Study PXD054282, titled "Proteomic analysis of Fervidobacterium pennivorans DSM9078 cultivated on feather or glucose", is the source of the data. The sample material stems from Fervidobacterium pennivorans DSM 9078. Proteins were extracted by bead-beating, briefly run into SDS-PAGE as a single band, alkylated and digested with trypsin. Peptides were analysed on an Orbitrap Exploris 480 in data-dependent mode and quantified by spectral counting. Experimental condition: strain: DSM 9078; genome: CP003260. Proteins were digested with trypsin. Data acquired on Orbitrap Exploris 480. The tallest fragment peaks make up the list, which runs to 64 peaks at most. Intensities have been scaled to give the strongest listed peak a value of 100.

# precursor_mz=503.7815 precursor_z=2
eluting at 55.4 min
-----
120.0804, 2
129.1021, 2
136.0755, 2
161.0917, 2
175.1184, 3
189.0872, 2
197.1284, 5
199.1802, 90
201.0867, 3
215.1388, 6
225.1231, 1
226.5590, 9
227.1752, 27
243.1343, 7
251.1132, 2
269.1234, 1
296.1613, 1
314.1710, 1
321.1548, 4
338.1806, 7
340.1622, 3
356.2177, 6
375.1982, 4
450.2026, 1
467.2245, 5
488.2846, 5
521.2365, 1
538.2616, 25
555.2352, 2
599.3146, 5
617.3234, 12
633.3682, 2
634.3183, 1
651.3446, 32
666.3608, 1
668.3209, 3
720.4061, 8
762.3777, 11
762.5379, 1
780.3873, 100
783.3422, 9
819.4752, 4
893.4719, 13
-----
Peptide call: LIEIAERY
Match confidence: 0.99
Modifications: none | Chemical formula: C46H75N11O14 | Precursor error: -1.0 ppm | Protein match: Transcriptional regulator with HTH domain and aminotransferase domain (Ferpe_0343, H9UAE1) | Location: 199-206 | Taxon: Fervidobacterium pennivorans | Precursor neutral mass: 1005.548 Da | Specificity: one end was not made by the enzyme
Annotated peaks: immonium Y (136.0755), a2 (199.1802), int. AE (201.0867), int. IE-CO (215.1388), int. IE-H2O (225.1231), b2 (227.1752), int. IE (243.1343), int. EIA-H2O (296.1613), int. EIA (314.1710), y2-NH3 (321.1548), y2 (338.1806), b3 (356.2177), y3-NH3 (450.2026), y3 (467.2245), y4-NH3 (521.2365), y4 (538.2616), y5-NH3 (634.3183), y5 (651.3446), y6-H2O (762.3777), y6 (780.3873), y7 (893.4719)